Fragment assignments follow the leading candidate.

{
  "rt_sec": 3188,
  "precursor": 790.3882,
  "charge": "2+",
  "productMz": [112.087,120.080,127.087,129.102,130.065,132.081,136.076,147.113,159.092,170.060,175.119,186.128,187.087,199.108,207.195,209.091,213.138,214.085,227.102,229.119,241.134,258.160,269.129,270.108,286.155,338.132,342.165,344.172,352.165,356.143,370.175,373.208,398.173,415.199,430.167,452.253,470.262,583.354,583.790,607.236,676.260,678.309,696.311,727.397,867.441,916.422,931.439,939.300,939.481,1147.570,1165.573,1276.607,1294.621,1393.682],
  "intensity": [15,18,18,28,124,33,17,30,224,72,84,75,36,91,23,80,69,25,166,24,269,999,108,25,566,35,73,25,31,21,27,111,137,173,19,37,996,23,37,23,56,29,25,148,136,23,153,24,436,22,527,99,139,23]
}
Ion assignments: 147.113 y1 +K; 373.208 y3 +PE; 470.262 y4 +P; 583.354 y5 +L; 727.397 y7 +GS; 939.481 y9 +PD; 1165.573 y11 +PE; 1294.621 y12 +E; 1393.682 y13 +V; 286.155 b2 +WV; 415.199 b3 +E; 129.102 y1-H2O; 452.253 y4-H2O; 1147.570 y11-H2O; 1276.607 y12-H2O; 258.160 a2; 199.108 internal-EP-CO; 209.091 internal-EP-H2O; 227.102 internal-EP; 229.119 internal-VE; 270.108 internal-PDG; 338.132 internal-EPE-H2O; 356.143 internal-EPE; 159.092 Imm-W
Rank 1: WVEPEPDGSLPPEK 99%
Elemental formula: C72H106N16O24; Theoretical neutral mass: 1578.7566 Da; Error: +3.3 ppm; Explained intensity: 74%; Bond coverage: 9 of 13; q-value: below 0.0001; Precursor neutral mass: 1578.762 Da; Stretches of unproven order: P4-E5, P6-D7, G8-S9, P12-E13

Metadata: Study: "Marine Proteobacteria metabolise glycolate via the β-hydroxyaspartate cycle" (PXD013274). Sample organism: Paracoccus denitrificans PD1222. Conditions of this sample: strain: PD1222; material: cells; time: mid-exponential phase; extract: SDS lysate, tryptic peptides (SP3). Protein cleavage by trypsin. The instrument in this experiment was Q Exactive.